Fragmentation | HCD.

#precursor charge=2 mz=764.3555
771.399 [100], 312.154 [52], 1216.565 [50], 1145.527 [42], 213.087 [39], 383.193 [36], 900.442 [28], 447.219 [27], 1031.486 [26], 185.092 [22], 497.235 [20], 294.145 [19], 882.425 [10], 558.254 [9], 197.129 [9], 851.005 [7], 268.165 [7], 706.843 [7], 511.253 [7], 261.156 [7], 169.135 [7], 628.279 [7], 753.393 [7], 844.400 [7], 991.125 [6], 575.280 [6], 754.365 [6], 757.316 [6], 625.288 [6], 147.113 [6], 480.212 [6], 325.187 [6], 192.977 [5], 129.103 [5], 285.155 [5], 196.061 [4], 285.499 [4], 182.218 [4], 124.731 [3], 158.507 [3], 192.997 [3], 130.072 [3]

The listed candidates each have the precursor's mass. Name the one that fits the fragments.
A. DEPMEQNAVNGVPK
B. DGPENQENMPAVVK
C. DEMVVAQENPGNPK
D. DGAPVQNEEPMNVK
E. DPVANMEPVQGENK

Answer: E
Ion types: b and y; matched: 2 for A, 2 for B, 2 for C, 2 for D and 16 for E.

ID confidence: 99%
Annotated peaks: 771.399 is y7, 312.154 is b3, 1216.565 is y11, 1145.527 is y10, 213.087 is b2, 383.193 is b4, 900.442 is y8, 447.219 is y4, 1031.486 is y9, 185.092 is a2, 497.235 is b5, 294.145 is b3-H2O, 882.425 is y8-H2O, 558.254 is y5-NH3, 197.129 is internal PV, 268.165 is internal PVA, 706.843 is y13(2+), 511.253 is internal PVQGE, 261.156 is y2, 169.135 is internal PV-CO, 628.279 is b6, 753.393 is y7-H2O, 575.280 is y5, 754.365 is y7-NH3, 757.316 is b7, 147.113 is y1, 480.212 is b5-NH3, 325.187 is internal PVQ, 129.103 is y1-H2O, 285.155 is internal VAN